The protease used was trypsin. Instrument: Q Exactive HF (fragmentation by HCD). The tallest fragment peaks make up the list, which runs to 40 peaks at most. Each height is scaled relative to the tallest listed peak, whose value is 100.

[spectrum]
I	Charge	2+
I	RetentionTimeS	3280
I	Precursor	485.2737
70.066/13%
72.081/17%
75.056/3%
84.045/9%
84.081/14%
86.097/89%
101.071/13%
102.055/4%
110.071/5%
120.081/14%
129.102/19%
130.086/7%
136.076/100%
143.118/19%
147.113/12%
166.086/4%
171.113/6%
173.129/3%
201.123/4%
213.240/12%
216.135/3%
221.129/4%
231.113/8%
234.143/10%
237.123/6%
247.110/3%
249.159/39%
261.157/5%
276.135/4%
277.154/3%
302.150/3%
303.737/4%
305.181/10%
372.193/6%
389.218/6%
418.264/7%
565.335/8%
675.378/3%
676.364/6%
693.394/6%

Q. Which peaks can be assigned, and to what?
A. y1 (147.113), y2 (234.143), y3 (305.181), y4 (418.264), y5 (565.335), y6 (693.394), b2 (277.154), y1-18 (129.102), y1-17 (130.086), y2-18 (216.135), y4-17^2 (201.123), y6-18 (675.378), y6-17 (676.364), a2 (249.159), FL internal (261.157), QF internal (276.135), LQF internal (389.218), imm(Q-17) (84.045), imm(K-17) (84.081), imm(L/I) (86.097), imm(Q) (101.071), imm(F) (120.081), imm(Y) (136.076)

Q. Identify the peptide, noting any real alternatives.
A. YLQFLASK (prob. 99%)

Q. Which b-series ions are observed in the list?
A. b2.

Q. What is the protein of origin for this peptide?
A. Metaphase chromosome protein 1 (R53137_KAKDMLNK_01022, A0ABN9YX86), residues 309 to 316 (other genes whose proteins hold it: 1).

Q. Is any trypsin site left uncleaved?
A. Count: 0.